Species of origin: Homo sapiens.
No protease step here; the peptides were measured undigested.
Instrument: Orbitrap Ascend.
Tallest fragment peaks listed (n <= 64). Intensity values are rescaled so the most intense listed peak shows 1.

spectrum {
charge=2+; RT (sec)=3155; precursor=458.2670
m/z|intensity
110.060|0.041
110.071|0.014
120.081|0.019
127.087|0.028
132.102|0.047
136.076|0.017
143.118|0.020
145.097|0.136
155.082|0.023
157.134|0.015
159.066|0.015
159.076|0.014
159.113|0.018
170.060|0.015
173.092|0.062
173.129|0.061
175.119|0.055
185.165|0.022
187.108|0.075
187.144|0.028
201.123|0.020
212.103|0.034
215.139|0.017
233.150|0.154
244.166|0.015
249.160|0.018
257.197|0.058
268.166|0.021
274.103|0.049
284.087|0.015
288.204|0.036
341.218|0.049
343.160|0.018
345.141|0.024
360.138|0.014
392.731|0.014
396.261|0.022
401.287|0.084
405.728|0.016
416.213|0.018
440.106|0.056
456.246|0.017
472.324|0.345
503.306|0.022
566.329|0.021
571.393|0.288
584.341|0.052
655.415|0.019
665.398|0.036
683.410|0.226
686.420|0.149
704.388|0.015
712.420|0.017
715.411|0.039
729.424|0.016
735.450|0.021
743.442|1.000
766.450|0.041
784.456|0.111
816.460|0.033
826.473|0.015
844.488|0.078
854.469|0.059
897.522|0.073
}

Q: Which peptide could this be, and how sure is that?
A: ATGDVALLR 0.99

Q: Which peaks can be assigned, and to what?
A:
145.097,a2
155.082,b2-H2O
159.076,int. TG
173.092,b2
175.119,y1
212.103,b3-H2O
274.103,int. TGD
288.204,y2
343.160,int. GDVA
345.141,b4
401.287,y3
472.324,y4
571.393,y5
686.420,y6
743.442,y7
826.473,y8-H2O
844.488,y8

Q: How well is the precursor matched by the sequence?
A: A theoretical m/z of 458.2665 puts the error at +1.0 ppm.